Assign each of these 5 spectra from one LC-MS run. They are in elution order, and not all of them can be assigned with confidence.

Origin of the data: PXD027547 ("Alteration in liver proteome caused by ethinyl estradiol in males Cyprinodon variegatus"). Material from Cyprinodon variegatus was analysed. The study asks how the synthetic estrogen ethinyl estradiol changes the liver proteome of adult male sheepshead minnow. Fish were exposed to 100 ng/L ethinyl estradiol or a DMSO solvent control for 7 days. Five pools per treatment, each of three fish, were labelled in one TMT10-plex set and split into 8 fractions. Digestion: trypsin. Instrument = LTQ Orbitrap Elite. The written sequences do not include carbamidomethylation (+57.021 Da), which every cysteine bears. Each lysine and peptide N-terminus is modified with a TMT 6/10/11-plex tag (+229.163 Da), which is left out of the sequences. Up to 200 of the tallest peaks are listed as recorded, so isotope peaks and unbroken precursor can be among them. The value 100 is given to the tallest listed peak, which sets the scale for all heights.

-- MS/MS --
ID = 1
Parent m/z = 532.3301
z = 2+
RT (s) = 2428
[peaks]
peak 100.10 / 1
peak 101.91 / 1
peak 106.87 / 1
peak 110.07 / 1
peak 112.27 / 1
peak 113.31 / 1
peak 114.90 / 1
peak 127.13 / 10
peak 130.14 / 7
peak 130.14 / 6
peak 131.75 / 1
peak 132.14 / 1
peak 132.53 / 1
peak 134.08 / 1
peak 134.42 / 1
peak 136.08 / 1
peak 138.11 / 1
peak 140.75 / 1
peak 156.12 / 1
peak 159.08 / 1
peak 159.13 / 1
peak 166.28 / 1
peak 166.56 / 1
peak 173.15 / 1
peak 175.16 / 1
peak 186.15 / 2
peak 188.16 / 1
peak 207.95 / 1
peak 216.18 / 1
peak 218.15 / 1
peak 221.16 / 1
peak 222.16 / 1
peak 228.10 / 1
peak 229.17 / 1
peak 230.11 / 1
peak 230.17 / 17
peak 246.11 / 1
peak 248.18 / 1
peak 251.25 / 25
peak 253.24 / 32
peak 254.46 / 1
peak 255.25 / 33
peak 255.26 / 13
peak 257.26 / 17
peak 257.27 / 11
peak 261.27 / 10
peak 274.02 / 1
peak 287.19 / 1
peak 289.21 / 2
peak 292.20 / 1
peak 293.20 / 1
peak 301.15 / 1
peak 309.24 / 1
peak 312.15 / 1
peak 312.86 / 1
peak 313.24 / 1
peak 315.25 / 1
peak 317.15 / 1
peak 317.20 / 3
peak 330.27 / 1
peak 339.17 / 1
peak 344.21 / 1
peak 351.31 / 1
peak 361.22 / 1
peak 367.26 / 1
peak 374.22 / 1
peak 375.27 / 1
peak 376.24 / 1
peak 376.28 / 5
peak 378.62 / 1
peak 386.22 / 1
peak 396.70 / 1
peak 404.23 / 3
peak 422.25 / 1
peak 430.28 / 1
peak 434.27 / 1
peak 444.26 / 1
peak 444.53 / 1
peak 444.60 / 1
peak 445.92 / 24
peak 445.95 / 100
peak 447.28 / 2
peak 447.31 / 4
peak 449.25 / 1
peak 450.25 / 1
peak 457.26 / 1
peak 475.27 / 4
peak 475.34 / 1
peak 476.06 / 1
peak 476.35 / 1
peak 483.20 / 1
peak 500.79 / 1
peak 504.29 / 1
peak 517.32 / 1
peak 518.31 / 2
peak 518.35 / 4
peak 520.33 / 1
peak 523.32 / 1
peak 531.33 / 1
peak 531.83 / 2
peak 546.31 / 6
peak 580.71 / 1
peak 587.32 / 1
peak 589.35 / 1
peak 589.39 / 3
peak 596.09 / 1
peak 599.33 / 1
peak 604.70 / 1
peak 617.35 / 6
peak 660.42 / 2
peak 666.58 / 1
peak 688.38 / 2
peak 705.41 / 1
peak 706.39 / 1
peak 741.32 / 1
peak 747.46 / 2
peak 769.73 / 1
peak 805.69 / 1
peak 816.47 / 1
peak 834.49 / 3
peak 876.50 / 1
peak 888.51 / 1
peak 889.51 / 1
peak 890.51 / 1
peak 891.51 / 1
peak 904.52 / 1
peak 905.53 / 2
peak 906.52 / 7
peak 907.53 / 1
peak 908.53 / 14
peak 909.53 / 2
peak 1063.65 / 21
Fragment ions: 127.13 = tag reporter; 130.14 = tag reporter; 130.14 = tag reporter; 230.17 = cleaved tag; 289.21 = a1; 317.20 = b1; 376.24 = a2; 376.28 = y1; 386.22 = b2-H2O; 404.23 = b2; 447.28 = a3; 447.31 = y2; 457.26 = b3-H2O; 475.27 = b3; 518.31 = a4; 518.35 = y3; 523.32 = precursor-H2O++; 546.31 = b4; 589.35 = a5; 589.39 = y4; 599.33 = b5-H2O; 617.35 = b5; 660.42 = y5; 688.38 = b6; 747.46 = y6; 1063.65 = precursor
Possible identities:
  SSAAAAK, probability 0.90
Formula: C40[13C]8H84N10[15N]2O14
Theoretical neutral mass: 1062.6439 Da

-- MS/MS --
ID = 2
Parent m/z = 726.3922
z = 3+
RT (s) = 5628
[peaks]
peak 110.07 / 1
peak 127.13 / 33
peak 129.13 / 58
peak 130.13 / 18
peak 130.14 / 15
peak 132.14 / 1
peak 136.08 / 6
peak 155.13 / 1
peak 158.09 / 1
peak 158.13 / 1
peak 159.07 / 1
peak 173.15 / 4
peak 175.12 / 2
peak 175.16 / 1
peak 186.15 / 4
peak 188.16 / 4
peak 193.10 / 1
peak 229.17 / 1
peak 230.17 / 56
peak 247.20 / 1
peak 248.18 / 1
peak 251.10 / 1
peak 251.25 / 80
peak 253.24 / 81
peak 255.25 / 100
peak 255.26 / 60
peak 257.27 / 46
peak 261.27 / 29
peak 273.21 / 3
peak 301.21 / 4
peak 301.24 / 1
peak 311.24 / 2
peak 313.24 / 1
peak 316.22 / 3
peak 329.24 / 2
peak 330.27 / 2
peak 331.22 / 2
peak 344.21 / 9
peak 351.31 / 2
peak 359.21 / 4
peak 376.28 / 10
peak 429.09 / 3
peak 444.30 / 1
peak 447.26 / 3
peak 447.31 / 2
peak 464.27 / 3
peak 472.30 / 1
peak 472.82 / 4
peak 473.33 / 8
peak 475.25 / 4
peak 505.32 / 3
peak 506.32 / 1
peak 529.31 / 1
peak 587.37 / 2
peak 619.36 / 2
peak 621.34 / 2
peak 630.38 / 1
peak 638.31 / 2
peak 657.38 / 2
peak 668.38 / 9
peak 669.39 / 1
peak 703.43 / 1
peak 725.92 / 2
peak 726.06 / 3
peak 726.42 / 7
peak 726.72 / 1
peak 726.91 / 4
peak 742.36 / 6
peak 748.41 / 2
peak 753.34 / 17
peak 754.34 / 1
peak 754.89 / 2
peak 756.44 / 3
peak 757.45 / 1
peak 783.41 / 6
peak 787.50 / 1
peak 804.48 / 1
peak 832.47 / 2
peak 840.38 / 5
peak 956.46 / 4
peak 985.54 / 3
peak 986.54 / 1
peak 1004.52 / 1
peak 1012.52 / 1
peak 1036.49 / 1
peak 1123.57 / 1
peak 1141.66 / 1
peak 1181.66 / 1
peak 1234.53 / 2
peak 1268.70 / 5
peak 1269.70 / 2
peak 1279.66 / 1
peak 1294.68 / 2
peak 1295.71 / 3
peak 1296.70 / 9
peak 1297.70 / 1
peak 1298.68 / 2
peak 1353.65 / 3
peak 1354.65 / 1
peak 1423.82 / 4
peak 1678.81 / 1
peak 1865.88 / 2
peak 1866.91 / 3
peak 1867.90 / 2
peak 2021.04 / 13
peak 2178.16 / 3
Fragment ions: 127.13 = tag reporter; 129.13 = tag reporter; 130.13 = tag reporter; 130.14 = tag reporter; 136.08 = imm Y; 230.17 = cleaved tag; 316.22 = a1; 344.21 = b1; 376.28 = y1; 447.26 = a2; 475.25 = b2; 505.32 = y2; 506.32 = y2 iso1; 638.31 = b3; 668.38 = y3; 669.39 = y3 iso1; 726.06 = precursor+++; 753.34 = b4; 754.34 = b4 iso1; 754.89 = b9++; 783.41 = y4; 840.38 = b5; 1036.49 = b7; 1423.82 = y8
Possible identities:
  NMYDSPVKDYEK via the M+1 peak, probability 0.90
Formula: C89[13C]12H157N18[15N]3O29S
Theoretical neutral mass: 2175.1490 Da
Protein: NADH dehydrogenase [ubiquinone] 1 beta subcomplex subunit 5, mitochondrial (A0A3Q2CLE3)
Species: Cyprinodon variegatus

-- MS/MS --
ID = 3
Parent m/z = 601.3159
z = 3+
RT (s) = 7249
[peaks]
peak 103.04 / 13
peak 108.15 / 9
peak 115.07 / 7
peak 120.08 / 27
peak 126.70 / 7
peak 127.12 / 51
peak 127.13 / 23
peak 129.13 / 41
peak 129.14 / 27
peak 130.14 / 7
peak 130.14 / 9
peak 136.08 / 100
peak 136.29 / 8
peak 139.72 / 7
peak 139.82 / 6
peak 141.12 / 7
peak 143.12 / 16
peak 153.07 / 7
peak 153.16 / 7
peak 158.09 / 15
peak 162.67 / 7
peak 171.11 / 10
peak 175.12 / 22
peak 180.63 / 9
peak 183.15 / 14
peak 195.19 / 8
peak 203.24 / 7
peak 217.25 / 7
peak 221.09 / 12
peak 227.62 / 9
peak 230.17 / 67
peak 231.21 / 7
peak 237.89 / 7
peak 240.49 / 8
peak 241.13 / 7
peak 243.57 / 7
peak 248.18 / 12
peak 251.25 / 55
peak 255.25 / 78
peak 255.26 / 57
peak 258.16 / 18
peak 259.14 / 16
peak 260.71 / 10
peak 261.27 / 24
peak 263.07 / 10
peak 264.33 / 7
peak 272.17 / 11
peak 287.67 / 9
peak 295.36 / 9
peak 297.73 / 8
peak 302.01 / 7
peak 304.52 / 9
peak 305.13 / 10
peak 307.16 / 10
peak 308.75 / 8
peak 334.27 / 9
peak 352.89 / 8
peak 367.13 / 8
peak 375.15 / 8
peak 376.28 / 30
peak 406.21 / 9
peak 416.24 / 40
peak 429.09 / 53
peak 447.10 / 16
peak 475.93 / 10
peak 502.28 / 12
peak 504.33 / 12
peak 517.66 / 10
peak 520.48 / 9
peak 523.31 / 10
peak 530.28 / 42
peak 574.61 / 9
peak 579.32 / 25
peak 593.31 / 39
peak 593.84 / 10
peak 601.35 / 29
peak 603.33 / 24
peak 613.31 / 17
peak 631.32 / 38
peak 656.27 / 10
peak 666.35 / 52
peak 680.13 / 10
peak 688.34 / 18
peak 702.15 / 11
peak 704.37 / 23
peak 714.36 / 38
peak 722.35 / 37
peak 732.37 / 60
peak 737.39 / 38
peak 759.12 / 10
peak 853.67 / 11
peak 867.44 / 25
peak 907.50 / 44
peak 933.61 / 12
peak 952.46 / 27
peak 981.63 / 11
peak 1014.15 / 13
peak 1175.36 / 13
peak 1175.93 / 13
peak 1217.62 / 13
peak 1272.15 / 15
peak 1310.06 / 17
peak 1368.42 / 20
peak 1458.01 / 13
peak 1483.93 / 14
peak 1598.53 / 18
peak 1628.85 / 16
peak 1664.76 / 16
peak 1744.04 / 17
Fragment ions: 120.08 = imm F; 127.12 = tag reporter; 127.13 = tag reporter; 129.13 = tag reporter; 129.14 = tag reporter; 130.14 = tag reporter; 130.14 = tag reporter; 136.08 = imm Y; 158.09 = y1-NH3; 175.12 = y1; 230.17 = cleaved tag; 258.16 = y2-H2O; 259.14 = y2-NH3; 406.21 = y3-NH3; 416.24 = b2; 502.28 = a3; 530.28 = b3; 579.32 = y5; 603.33 = a4; 613.31 = b4-H2O; 631.32 = b4; 666.35 = y6; 704.37 = a5; 714.36 = b5-H2O; 732.37 = b5; 737.39 = y7; 907.50 = y9; 952.46 = b7
Possible identities:
  AN[+0.9840]NTTYGLASGVFTR, probability 0.95
Formula: C76[13C]4H125N20[15N]O26
Theoretical neutral mass: 1800.9209 Da
Protein: Aldehyde dehydrogenase 9 family, member A1a, tandem duplicate 2 (A0A3Q2CWT6)
Species: Cyprinodon variegatus

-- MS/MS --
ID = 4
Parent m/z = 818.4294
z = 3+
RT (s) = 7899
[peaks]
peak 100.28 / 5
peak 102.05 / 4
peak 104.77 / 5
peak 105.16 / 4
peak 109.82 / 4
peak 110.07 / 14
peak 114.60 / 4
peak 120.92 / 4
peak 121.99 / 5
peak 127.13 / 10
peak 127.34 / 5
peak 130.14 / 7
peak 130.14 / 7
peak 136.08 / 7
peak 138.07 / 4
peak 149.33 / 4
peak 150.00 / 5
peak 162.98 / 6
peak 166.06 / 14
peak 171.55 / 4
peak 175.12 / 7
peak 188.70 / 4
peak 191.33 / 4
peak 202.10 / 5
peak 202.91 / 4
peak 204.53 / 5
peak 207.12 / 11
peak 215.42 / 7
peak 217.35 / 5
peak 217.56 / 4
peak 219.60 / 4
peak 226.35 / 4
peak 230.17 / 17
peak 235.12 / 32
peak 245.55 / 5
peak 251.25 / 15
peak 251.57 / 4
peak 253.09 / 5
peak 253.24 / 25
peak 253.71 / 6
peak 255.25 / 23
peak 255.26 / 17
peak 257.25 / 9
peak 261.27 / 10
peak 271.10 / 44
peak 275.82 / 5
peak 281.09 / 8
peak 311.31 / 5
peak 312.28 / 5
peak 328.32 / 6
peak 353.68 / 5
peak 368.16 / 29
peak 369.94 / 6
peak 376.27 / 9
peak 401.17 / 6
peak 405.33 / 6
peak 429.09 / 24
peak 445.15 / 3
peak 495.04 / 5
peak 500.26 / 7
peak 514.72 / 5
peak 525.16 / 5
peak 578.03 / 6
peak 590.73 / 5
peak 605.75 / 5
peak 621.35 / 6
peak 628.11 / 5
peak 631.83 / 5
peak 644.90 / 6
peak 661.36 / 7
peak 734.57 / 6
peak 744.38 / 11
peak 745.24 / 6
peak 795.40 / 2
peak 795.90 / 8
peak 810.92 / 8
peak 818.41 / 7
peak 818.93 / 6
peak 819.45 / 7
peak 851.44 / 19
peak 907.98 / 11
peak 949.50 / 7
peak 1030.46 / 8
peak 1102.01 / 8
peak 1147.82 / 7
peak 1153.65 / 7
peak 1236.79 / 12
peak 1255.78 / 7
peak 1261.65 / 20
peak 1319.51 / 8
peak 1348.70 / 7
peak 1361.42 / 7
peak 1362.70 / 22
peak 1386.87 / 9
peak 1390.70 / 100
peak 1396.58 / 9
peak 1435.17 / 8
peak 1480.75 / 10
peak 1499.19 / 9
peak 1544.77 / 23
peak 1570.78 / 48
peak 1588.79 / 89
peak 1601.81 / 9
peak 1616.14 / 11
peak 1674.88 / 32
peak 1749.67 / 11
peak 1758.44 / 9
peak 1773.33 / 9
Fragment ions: 102.05 = imm E; 110.07 = imm H; 127.13 = tag reporter; 130.14 = tag reporter; 130.14 = tag reporter; 136.08 = imm Y; 230.17 = cleaved tag; 253.09 = y2-H2O; 271.10 = y2; 368.16 = y3; 500.26 = b7++; 744.38 = b11++; 851.44 = b13++; 907.98 = b14++; 949.50 = b15-H2O++; 1261.65 = b9; 1362.70 = a10; 1390.70 = b10; 1570.78 = b12-H2O; 1588.79 = b12
Possible identities:
  VMDRPGNYVEPTIITGLPHD, probability 0.70
  something else, probability 0.30

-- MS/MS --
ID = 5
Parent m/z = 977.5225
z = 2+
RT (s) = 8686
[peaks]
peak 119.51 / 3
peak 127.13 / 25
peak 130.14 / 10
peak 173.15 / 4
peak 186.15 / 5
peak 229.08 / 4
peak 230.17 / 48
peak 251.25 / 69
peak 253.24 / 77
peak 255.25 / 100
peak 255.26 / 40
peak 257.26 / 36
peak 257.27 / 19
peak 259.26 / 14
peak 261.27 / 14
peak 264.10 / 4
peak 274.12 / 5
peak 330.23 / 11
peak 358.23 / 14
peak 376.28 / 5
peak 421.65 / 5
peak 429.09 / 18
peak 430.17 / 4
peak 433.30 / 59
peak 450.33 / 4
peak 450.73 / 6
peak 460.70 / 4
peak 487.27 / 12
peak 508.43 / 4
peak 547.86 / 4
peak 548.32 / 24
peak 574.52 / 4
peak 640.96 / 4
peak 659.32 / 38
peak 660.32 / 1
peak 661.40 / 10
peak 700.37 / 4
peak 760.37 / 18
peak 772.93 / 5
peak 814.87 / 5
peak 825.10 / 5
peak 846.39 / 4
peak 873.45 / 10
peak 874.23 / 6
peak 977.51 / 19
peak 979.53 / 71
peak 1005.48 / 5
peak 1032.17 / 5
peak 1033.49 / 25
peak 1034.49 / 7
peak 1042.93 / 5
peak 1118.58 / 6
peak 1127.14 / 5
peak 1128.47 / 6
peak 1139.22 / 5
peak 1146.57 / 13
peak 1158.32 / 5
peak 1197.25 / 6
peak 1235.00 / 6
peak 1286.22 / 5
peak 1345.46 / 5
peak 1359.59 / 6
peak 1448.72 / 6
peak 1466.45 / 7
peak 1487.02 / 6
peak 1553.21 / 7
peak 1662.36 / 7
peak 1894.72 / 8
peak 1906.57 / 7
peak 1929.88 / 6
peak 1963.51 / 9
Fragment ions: 127.13 = tag reporter; 130.14 = tag reporter; 230.17 = cleaved tag; 330.23 = a1; 358.23 = b1; 376.28 = y1; 433.30 = y2; 487.27 = b2; 548.32 = y3; 659.32 = b4; 660.32 = b4 iso1; 661.40 = y4; 760.37 = b5; 873.45 = b6; 1033.49 = b7; 1034.49 = b7 iso1; 1118.58 = a8; 1146.57 = b8
Possible identities:
  QEGDTLCLFIN[+0.9840]GK, probability 0.90
Formula: C80[13C]8H142N18[15N]2O27S
Theoretical neutral mass: 1953.0283 Da
Protein: Aldehyde oxidase 6 (A0A3Q2DJQ9)
Species: Cyprinodon variegatus